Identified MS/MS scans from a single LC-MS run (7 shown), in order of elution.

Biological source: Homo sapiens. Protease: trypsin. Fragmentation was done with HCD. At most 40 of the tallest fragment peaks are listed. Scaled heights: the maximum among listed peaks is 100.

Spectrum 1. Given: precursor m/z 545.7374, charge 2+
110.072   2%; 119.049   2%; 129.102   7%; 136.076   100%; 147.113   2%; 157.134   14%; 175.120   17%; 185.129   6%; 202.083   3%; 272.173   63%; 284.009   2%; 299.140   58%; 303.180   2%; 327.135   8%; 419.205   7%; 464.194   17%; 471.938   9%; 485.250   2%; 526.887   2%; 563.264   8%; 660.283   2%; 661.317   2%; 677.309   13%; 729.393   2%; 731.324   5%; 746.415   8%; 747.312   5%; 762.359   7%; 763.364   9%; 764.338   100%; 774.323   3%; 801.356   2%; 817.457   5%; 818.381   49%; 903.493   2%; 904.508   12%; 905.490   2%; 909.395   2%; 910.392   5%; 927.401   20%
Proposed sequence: YYSNVC[Carbamidomethyl]Q[Deamidated]R
Conf.: confident, 99%
Calculated mass: 1089.4549 Da
Fragment assignments:
136.076 → Imm-Y
175.120 → y1
202.083 → internal SN
299.140 → a2
327.135 → b2
464.194 → y3
563.264 → y4
660.283 → y5-NH3
677.309 → y5
747.312 → y6-NH3
764.338 → y6
909.395 → y7-H2O
927.401 → y7

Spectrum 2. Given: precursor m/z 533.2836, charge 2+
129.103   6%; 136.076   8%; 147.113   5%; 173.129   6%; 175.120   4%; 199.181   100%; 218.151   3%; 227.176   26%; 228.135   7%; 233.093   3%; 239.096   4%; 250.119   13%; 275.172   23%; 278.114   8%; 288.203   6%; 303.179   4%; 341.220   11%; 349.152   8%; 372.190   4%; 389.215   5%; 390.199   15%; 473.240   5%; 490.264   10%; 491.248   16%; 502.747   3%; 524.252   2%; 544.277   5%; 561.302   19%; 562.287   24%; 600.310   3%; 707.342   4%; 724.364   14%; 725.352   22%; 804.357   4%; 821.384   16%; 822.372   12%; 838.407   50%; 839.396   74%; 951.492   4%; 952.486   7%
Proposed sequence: LINYATN[Deamidated]GAK
Conf.: confident, 98%
Calculated mass: 1064.5502 Da
Fragment assignments:
129.103 → y1-H2O
136.076 → Imm-Y
147.113 → y1
199.181 → a2
218.151 → y2
227.176 → b2
228.135 → internal IN
250.119 → internal NY-CO
275.172 → y3
278.114 → internal NY
341.220 → b3
349.152 → internal NYA
372.190 → y4-H2O
390.199 → y4
473.240 → y5-H2O
491.248 → y5
544.277 → y6-H2O
562.287 → y6
707.342 → y7-H2O
725.352 → y7
821.384 → y8-H2O
822.372 → y8-NH3
839.396 → y8

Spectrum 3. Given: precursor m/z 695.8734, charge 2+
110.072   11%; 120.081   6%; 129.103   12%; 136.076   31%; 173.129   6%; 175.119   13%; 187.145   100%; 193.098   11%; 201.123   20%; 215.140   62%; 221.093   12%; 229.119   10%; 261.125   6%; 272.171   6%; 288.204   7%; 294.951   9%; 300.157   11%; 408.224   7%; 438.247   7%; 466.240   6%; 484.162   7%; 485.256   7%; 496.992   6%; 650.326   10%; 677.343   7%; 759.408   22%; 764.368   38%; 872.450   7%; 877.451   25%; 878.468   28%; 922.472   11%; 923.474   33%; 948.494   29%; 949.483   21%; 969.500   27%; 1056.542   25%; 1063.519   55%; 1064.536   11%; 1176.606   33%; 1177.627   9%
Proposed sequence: TLIDALNNQNFK
Conf.: confident, 99%
Calculated mass: 1389.7252 Da
Fragment assignments:
120.081 → Imm-F
129.103 → y1-H2O
187.145 → a2
201.123 → internal ID-CO
215.140 → b2
229.119 → internal ID
300.157 → internal IDA
408.224 → y3
466.240 → y8-NH3 2+
650.326 → y5
764.368 → y6
877.451 → y7
948.494 → y8
1063.519 → y9
1176.606 → y10

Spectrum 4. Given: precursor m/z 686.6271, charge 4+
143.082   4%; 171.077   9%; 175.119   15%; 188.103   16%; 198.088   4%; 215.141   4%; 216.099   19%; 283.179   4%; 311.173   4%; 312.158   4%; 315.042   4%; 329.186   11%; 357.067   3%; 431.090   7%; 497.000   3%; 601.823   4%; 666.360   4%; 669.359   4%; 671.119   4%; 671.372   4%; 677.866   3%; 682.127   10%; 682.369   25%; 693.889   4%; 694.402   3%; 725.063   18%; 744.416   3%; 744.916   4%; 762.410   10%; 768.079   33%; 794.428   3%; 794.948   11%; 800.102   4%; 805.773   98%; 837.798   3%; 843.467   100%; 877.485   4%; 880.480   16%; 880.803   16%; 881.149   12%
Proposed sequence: NTLLENSQRVTTALLARSEISVGDR
Conf.: fairly confident, 90%
Calculated mass: 2742.4624 Da
Fragment assignments:
175.119 → y1
188.103 → a2
198.088 → b2-H2O
215.141 → internal TL
216.099 → b2
311.173 → b3-H2O
312.158 → b3-NH3
329.186 → b3
682.127 → p-H2O 4+
682.369 → p-NH3 4+
693.889 → y13 2+
725.063 → y20 3+
744.416 → y14 2+
744.916 → y14 2+ 13C
762.410 → b14-H2O 2+
768.079 → y21 3+
805.773 → y22 3+
843.467 → y23 3+

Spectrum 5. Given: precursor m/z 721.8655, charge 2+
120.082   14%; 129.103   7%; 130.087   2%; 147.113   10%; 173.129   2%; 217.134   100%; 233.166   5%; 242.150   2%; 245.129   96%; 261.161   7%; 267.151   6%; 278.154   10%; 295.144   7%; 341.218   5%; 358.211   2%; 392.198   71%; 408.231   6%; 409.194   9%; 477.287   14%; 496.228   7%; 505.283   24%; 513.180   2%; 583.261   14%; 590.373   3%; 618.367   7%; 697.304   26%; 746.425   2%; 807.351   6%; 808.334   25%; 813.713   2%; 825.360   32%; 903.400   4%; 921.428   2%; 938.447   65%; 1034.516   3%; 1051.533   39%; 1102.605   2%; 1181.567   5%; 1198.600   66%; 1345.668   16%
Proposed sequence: PFFLLQNSSMMK
Conf.: confident, 99%
Calculated mass: 1441.7098 Da
Fragment assignments:
120.082 → Imm-F
129.103 → y1-H2O
130.087 → y1-NH3
147.113 → y1
217.134 → a2
233.166 → internal FL-CO
242.150 → internal LQ
245.129 → b2
261.161 → internal FL
267.151 → internal FF-CO
278.154 → y2
295.144 → internal FF
392.198 → b3
408.231 → internal FFL
409.194 → y3
477.287 → a4
496.228 → y4
505.283 → b4
583.261 → y5
590.373 → a5
618.367 → b5
697.304 → y6
746.425 → b6
807.351 → y7-H2O
808.334 → y7-NH3
825.360 → y7
921.428 → y8-NH3
938.447 → y8
1051.533 → y9
1181.567 → y10-NH3
1198.600 → y10
1345.668 → y11

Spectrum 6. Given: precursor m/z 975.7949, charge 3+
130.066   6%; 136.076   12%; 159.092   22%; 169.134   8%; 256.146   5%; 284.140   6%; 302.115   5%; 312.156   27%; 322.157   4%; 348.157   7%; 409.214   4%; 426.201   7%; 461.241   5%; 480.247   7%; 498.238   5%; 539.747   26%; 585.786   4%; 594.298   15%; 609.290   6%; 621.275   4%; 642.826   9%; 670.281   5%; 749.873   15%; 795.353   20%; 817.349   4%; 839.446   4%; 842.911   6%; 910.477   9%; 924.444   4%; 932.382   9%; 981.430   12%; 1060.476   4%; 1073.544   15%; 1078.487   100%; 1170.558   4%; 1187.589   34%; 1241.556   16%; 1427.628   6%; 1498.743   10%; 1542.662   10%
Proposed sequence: SPYLLQHAYNPVDWYPWGQ[Deamidated]EAFDK
Conf.: confident, 99%
Calculated mass: 2924.3446 Da
Fragment assignments:
136.076 → Imm-Y
159.092 → Imm-W
256.146 → internal PW-CO
284.140 → internal PW
302.115 → internal DW
312.156 → internal PVD
348.157 → b3
409.214 → y3
426.201 → internal NPVD
461.241 → b4
480.247 → y4
498.238 → internal PVDW
539.747 → y9 2+
585.786 → b10-NH3 2+
594.298 → b10 2+
609.290 → y5
621.275 → y10 2+
642.826 → b11 2+
670.281 → internal PWGQ[Deamidated]EA
749.873 → b13 2+
795.353 → y7
839.446 → b7
842.911 → b14 2+
910.477 → b8
924.444 → b15 2+
981.430 → y8
1060.476 → y9-H2O
1073.544 → b9
1078.487 → y9
1170.558 → b10-NH3
1187.589 → b10
1241.556 → y10
1427.628 → y11
1498.743 → b13
1542.662 → y12

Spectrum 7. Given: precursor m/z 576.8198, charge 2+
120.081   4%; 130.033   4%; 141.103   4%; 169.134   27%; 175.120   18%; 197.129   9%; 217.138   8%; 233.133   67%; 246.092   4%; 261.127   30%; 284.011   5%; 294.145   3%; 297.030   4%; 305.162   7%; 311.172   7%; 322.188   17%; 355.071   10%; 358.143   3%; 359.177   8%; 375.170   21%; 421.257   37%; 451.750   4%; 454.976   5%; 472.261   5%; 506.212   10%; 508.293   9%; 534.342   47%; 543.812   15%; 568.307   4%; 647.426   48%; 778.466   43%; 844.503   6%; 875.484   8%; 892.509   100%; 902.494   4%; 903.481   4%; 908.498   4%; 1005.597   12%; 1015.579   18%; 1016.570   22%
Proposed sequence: M[Oxidation]LNMLIVFR
Conf.: confident, 99%
Calculated mass: 1151.6195 Da
Fragment assignments:
120.081 → Imm-F
175.120 → y1
197.129 → b2-CH4SO
233.133 → a2
246.092 → internal NM
261.127 → b2
305.162 → y2-NH3
311.172 → b3-CH4SO
322.188 → y2
358.143 → b3-NH3
359.177 → internal LNM
375.170 → b3
421.257 → y3
472.261 → internal LNML
506.212 → b4
534.342 → y4
568.307 → p-NH3 2+
647.426 → y5
778.466 → y6
875.484 → y7-NH3
892.509 → y7
1005.597 → y8